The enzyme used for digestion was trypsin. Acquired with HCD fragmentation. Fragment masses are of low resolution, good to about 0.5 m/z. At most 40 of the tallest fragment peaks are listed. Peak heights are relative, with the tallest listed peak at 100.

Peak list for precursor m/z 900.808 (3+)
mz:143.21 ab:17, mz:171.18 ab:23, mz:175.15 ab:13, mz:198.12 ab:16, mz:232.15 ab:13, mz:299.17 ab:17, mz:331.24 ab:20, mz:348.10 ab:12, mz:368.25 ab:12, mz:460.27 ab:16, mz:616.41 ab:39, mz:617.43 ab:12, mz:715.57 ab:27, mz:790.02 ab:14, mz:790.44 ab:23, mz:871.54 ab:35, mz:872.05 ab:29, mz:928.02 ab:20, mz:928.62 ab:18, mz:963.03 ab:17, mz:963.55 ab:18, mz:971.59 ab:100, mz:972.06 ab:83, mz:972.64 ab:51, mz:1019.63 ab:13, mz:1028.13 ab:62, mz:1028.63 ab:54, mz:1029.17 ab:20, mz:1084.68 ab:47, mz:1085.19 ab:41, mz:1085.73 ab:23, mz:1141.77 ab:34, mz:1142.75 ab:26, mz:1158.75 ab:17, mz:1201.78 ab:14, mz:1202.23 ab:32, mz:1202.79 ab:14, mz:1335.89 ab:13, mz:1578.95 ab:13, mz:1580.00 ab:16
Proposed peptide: GIQSFLLSIYNEH(cam)GIQQVGVEVGR (confidence 0.40); else something else (confidence 0.60)
Measured neutral mass: 2699.402 Da
Fragment annotation:
mz:143.21 ab:17 a2, mz:171.18 ab:23 b2, mz:175.15 ab:13 y1, mz:198.12 ab:16 unassigned, mz:232.15 ab:13 y2, mz:299.17 ab:17 b3, mz:331.24 ab:20 y3, mz:348.10 ab:12 unassigned, mz:368.25 ab:12 b4-H2O, mz:460.27 ab:16 y4, mz:616.41 ab:39 y6, mz:617.43 ab:12 y6 13C, mz:715.57 ab:27 y7, mz:790.02 ab:14 y14++, mz:790.44 ab:23 unassigned, mz:871.54 ab:35 y15++, mz:872.05 ab:29 unassigned, mz:928.02 ab:20 y16++, mz:928.62 ab:18 unassigned, mz:963.03 ab:17 unassigned, mz:963.55 ab:18 unassigned, mz:971.59 ab:100 y9, mz:972.06 ab:83 unassigned, mz:972.64 ab:51 unassigned, mz:1019.63 ab:13 unassigned, mz:1028.13 ab:62 y18++, mz:1028.63 ab:54 unassigned, mz:1029.17 ab:20 unassigned, mz:1084.68 ab:47 y10, mz:1085.19 ab:41 unassigned, mz:1085.73 ab:23 unassigned, mz:1141.77 ab:34 y11, mz:1142.75 ab:26 y11 13C, mz:1158.75 ab:17 unassigned, mz:1201.78 ab:14 y21++, mz:1202.23 ab:32 unassigned, mz:1202.79 ab:14 unassigned, mz:1335.89 ab:13 y12, mz:1578.95 ab:13 y14, mz:1580.00 ab:16 y14 13C